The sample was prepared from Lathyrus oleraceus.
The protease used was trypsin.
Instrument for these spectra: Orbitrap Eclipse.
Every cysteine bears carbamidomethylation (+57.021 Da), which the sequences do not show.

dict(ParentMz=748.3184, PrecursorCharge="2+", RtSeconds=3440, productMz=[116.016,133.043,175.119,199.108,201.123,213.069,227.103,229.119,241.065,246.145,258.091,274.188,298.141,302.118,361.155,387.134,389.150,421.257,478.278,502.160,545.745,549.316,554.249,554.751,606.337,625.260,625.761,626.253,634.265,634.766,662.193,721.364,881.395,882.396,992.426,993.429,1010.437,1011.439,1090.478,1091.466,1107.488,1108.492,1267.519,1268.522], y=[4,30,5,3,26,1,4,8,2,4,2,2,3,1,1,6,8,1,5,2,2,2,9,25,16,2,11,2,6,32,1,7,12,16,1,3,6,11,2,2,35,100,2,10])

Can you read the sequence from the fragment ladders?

Neutral mass 1494.622 Da (precursor m/z 748.3184, 2+).

y ions: C-terminus first, starting mass water plus a proton (19.018):
y1 175.119: +156.101 = R
y2 274.188: +99.069 = V
y3 421.257: +147.069 = F
y4 478.278: +57.021 = G
y5 549.316: +71.038 = A
y6 606.337: +57.021 = G
y7 721.364: +115.027 = D
y8 881.395: +160.031 = C(+57.02)
y9 1010.437: +129.042 = E
y10 1107.488: +97.051 = P
y11 1267.519: +160.031 = C(+57.02)
Final y -> MH+: 228.11 = possibly D + L/I, or E + V, or M + P

Reading from the N-terminal end, the b series starts at a proton (1.007):
b2 229.119: +228.112 = possibly D + L/I, or E + V, or M + P
b3 389.150: +160.031 = C(+57.02)

Sequence with mass gaps: {228.112}CPECDGAGFVR.

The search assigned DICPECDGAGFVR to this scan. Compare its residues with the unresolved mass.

Gap 228.112 -> DI (228.111)
Peptide mass: 1494.623 Da (calculated).

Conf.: near certain, 99%
Labelled peaks:
mz,ion
133.043,imm C(cam)
175.119,y1
199.108,internal-PE-CO
201.123,a2
227.103,internal-PE
229.119,b2
258.091,internal-CP
274.188,y2
361.155,a3
387.134,internal-CPE
389.150,b3
421.257,y3
478.278,y4
502.160,internal-PECD
549.316,y5
554.249,y10++
606.337,y6
625.260,y11-H2O++
634.265,y11++
721.364,y7
881.395,y8
992.426,y9-H2O
1010.437,y9
1107.488,y10
1267.519,y11